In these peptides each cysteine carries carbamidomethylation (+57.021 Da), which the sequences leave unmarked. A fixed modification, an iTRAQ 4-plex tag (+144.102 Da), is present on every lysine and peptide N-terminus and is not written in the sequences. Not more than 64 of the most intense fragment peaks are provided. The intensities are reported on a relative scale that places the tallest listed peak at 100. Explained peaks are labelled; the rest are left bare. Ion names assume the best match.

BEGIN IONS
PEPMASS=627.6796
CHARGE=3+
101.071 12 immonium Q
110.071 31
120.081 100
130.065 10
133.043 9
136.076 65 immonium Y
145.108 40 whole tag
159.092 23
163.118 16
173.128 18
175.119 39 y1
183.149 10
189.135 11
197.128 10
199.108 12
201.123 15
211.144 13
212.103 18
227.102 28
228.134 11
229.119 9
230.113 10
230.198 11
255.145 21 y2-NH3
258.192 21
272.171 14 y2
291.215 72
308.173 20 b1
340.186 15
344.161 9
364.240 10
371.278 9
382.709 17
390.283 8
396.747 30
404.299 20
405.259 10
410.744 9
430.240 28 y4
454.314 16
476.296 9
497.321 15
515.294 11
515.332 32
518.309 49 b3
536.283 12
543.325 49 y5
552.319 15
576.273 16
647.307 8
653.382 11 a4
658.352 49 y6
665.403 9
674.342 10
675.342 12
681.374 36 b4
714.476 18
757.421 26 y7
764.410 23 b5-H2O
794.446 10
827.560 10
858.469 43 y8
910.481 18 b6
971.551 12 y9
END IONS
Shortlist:
#1 YPLYTQITVDIGTPR (99%)
Mods: only the fixed ones; Molecular formula: C84[13C]3H137N20[15N]O25; Calculated mass: 1880.0165 Da; Bonds covered: 11 of 14; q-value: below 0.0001; Organism: Mus musculus; Residues the ladder does not order: P2-L3, T5-Q6, G12-T13

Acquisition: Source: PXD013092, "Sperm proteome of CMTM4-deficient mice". This sample is of Mus musculus origin. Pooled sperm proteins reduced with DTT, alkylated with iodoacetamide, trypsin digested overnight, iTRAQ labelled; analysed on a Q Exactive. Sample details: material: sperm; itraq mix: Cmtm4 knockout and wild type. Digestion of the proteins employed trypsin. The instrument in this experiment was Q Exactive.